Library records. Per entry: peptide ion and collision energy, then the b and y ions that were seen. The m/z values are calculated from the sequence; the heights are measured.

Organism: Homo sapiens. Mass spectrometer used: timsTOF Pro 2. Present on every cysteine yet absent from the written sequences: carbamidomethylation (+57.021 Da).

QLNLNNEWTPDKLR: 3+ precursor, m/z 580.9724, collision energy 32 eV
365.216,999 y6^2+
416.298,233 y3
583.320,111 b5
628.378,566 y5
636.820,555 y10^2+
826.405,666 b7
915.505,533 y7
1044.547,255 y8
1272.633,133 y10

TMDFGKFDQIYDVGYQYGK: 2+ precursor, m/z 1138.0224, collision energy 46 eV
367.198,384 y3
715.341,397 y6
814.409,128 y7
827.376,141 b7
942.403,128 b8
1092.500,256 y9
1183.545,999 b10
1333.642,320 y11
1346.609,577 b11
1461.635,128 b12
1617.725,269 b14

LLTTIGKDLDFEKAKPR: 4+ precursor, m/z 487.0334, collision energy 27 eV
300.203,584 y5^2+
364.724,368 y6^2+
400.267,424 y3
438.259,273 y7^2+
471.304,801 y4
495.772,839 y8^2+
552.314,358 y9^2+
599.399,207 y5
609.828,94 y10^2+
673.875,471 y11^2+
702.386,999 y12^2+
728.441,500 y6
758.928,104 y13^2+
809.452,415 y14^2+
842.498,94 b8
875.510,613 y7
990.537,292 y8
1103.621,198 y9
1218.648,94 y10

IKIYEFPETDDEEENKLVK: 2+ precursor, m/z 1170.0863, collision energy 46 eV
647.376,324 b5
794.445,702 b6
1020.540,999 b8
1218.585,270 y10
1545.728,621 y13

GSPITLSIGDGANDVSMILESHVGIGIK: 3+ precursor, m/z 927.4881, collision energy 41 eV
242.114,759 b3
244.166,435 y5^2+
317.218,333 y3
355.198,426 b4
430.302,407 y4
456.245,259 b5
470.267,407 y9^2+
487.324,574 y5
569.329,130 b6
586.392,102 y6
656.361,342 b7
692.387,231 y13^2+
723.451,130 y7
769.445,194 b8
810.483,527 y8
856.456,389 y16^2+
920.485,870 y18^2+
939.526,102 y9
941.494,444 b10
977.999,666 y19^2+
998.515,379 b11
1006.510,379 y20^2+
1052.610,92 y10
1063.052,204 y21^2+
1069.552,92 b12
1106.568,453 y22^2+
1163.110,370 y23^2+
1213.633,999 y24^2+
1296.734,102 y12
1318.702,92 y26^2+
1383.766,92 y13
1482.835,370 y14

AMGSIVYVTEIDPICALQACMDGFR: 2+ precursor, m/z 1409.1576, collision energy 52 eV
379.209,193 y3
494.236,999 y4
559.291,338 b6
722.354,403 b7
785.307,387 y6
821.423,322 b8
856.344,387 y7
922.470,902 b9
984.403,387 y8
1051.513,790 b10
1164.597,693 b11
1168.524,177 y10
1279.624,354 b12
1328.554,161 y11
1441.639,161 y12
1653.718,177 y14

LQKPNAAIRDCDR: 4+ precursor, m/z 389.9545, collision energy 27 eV
417.698,940 y6^2+
450.177,694 y3
453.217,388 y7^2+
488.735,494 y8^2+
545.757,611 y9^2+
565.203,423 y4
594.283,858 y10^2+
658.330,999 y11^2+
905.426,118 y7

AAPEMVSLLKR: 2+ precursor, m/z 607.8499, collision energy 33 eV
416.298,999 y3
500.217,836 b5
529.382,204 y4
616.414,938 y5
715.482,591 y6
846.523,714 y7
975.566,408 y8
1072.618,224 y9

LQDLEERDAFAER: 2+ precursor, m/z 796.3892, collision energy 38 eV
242.150,999 b2
470.261,699 b4
593.304,375 y5
999.474,575 b8
1288.617,599 b11
1417.659,250 b12